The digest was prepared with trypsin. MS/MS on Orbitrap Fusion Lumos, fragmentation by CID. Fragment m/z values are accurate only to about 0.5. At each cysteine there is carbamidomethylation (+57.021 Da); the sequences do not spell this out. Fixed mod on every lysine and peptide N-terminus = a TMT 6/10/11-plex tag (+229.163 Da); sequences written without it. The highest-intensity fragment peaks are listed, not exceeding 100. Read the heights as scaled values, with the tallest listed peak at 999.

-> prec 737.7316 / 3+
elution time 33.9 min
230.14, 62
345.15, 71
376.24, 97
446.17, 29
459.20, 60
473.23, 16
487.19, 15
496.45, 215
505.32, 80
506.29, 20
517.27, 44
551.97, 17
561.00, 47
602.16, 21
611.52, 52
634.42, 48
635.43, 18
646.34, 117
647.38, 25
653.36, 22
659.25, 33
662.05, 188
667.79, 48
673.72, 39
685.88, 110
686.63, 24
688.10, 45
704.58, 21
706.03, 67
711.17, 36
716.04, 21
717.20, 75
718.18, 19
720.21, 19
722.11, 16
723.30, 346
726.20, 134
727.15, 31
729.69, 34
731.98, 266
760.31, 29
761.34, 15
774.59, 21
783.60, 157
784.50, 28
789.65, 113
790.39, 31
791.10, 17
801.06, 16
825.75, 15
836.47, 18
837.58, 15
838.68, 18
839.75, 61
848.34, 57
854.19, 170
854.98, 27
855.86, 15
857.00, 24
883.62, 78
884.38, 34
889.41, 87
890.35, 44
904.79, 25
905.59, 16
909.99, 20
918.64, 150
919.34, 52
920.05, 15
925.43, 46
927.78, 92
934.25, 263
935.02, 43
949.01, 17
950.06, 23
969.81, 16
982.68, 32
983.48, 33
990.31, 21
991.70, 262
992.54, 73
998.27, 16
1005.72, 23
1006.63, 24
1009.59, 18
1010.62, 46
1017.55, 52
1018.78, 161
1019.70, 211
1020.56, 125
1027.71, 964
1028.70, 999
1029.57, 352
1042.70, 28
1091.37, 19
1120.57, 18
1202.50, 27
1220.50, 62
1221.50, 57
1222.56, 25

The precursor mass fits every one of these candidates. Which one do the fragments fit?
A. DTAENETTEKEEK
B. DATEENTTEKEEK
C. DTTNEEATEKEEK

Chosen: A (DTAENETTEKEEK). Count the b and y ions that match: 26 for A, 23 for B and 23 for C.

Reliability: 0.99
Annotation: [(345.15, "b1"), (376.24, "y1"), (446.17, "b2"), (496.45, "y4++"), (505.32, "y2"), (506.29, "y2 iso1"), (517.27, "b3"), (611.52, "y6++"), (634.42, "y3"), (635.43, "y3 iso1"), (646.34, "b4"), (647.38, "b4 iso1"), (662.05, "y7++"), (726.20, "y8++"), (731.98, "precursor-H2O+++"), (760.31, "b5"), (761.34, "b5 iso1"), (783.60, "y9++"), (789.65, "b10++"), (854.19, "b11++"), (883.62, "y11++"), (889.41, "b6"), (890.35, "b6 iso1"), (918.64, "b12++"), (934.25, "y12++"), (991.70, "y4"), (992.54, "y4 iso1"), (1202.50, "b9-H2O"), (1220.50, "b9"), (1221.50, "b9 iso1")]